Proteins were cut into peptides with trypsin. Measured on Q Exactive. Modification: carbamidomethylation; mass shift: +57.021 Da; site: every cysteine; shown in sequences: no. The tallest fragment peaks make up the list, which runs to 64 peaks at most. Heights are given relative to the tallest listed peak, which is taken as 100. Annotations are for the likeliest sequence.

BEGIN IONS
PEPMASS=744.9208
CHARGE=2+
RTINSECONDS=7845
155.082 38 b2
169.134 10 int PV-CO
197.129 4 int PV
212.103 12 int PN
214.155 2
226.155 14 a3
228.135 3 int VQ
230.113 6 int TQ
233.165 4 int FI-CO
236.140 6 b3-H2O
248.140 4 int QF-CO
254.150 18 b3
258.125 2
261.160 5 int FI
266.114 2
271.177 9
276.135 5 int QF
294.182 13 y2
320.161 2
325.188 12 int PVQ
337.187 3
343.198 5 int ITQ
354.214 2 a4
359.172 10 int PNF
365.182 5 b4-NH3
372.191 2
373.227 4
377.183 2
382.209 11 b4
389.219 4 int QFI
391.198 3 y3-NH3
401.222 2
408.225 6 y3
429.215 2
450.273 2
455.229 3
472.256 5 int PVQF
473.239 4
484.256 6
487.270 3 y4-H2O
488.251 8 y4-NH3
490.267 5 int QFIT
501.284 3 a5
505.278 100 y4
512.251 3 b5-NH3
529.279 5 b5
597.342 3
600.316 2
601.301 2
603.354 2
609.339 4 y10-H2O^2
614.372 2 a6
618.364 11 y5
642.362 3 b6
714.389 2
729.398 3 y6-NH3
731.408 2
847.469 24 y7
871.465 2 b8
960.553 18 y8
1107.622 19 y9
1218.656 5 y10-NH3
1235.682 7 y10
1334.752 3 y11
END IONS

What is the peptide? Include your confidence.
GPVQFITQIPNFK
Estimated confidence: 0.99
Alternative assignments: none close

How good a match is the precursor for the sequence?
The calculated m/z is 744.9141, so the error is +9.0 ppm.

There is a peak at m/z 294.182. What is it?
m/z 294.182 is assigned as y2, that is, the last 2 residues (FK), charge 1+.

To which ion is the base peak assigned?
m/z 505.278 is identified as y4, representing the last 4 residues (PNFK), charge 1+.